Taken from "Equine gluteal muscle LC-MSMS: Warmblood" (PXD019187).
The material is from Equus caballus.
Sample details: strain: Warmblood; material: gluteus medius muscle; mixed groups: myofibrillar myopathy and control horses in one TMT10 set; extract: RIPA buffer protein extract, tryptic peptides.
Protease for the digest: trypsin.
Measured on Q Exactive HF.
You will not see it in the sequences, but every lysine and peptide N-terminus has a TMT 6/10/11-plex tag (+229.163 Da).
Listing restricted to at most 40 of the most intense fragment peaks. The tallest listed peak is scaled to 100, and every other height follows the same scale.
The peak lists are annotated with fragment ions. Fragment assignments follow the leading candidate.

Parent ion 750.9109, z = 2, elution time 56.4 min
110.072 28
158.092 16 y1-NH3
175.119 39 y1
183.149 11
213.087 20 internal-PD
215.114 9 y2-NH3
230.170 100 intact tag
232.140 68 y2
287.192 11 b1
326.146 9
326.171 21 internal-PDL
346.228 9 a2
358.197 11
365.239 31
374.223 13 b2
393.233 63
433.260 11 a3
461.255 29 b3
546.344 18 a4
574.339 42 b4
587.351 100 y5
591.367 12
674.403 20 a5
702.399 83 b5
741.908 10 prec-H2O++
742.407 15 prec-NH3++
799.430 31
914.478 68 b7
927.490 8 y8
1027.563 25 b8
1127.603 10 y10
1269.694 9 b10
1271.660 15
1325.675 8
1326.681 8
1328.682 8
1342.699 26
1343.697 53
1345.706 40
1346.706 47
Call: GSSLQPDLIEGR (99%)
Mods: only the fixed ones
Calculated mass: 1499.8147 Da
Mass error: -4.9 ppm
Bonds covered: 9 of 11
From protein: Ankyrin-1 (ANK1, A0A3Q2H0W2)
Location: 1894-1905
Organism: Equus caballus
Measured neutral mass: 1499.807 Da
Residues whose order the peaks leave open: P6-D7, I9-E10